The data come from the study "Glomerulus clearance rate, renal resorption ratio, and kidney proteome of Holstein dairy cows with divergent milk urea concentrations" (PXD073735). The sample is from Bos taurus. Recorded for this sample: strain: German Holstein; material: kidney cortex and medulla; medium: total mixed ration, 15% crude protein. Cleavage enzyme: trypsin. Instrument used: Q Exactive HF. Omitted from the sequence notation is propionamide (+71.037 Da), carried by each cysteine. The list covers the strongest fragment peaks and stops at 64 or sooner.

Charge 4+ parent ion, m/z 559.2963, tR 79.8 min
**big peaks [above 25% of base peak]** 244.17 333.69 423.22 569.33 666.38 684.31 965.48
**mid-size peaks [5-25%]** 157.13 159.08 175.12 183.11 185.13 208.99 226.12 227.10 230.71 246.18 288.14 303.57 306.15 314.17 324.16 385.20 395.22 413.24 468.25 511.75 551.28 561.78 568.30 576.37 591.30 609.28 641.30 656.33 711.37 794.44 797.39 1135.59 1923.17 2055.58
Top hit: LNDGHFIPALGFGTGAPPEVPK (90%)
Modified residues: none
Mass error: +1.3 ppm
Matched intensity: 63%
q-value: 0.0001
From protein: NADP-dependent oxidoreductase domain-containing protein (LOC527068, M0QW04)
Location: 10-31
Species: Bos taurus
Order taken from the database: L1-F6, P8-A9, L10-G11, F12-T14, G15-A16, P18-V20, P21-K22
Labelled peaks: internal AL-CO = 157.13; internal GT = 159.08; internal AL = 185.13; internal GAP = 226.12; internal PE = 227.10; y2 = 244.17; internal PPE = 324.16; y6^2 = 333.69; internal PPEV = 423.22; b11^2 = 568.30; y5 = 569.33; y6 = 666.38; b6 = 684.31; y8 = 794.44; b7 = 797.39; b9 = 965.48; b11 = 1135.59